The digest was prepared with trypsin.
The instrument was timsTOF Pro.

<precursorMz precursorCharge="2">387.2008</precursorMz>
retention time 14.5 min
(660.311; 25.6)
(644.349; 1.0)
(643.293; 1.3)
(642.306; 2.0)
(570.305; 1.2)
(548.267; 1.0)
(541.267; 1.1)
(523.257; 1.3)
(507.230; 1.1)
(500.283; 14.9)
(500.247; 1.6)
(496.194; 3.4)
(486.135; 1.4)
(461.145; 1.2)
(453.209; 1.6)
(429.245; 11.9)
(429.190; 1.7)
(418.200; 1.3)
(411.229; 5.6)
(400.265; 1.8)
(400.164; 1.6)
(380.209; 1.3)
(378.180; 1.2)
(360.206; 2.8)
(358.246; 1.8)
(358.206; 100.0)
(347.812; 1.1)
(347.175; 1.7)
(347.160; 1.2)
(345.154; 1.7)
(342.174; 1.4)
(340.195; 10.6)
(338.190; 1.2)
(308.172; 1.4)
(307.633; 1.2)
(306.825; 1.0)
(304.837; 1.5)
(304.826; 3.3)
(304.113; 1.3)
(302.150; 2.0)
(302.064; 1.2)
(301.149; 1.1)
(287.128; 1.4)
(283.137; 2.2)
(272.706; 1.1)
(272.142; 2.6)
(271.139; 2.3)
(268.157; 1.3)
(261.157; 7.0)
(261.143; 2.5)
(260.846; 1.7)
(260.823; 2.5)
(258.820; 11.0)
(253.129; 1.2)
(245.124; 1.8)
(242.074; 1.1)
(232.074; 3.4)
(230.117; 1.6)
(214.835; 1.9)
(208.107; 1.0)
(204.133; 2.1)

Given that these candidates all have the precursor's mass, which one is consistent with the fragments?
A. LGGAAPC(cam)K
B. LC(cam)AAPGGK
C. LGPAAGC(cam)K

Option B. b and y ions that find a matching peak: 2 for A, 7 for B and 2 for C.

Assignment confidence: 99%
Peak identities:
358.21 → y4
660.31 → y7
500.28 → y6
429.25 → y5
340.20 → y4-H2O
261.16 → y3
232.07 → C(cam)A internal
283.14 → APGG internal
204.13 → y2
345.15 → b3
400.16 → C(cam)AAP internal
643.29 → y7-NH3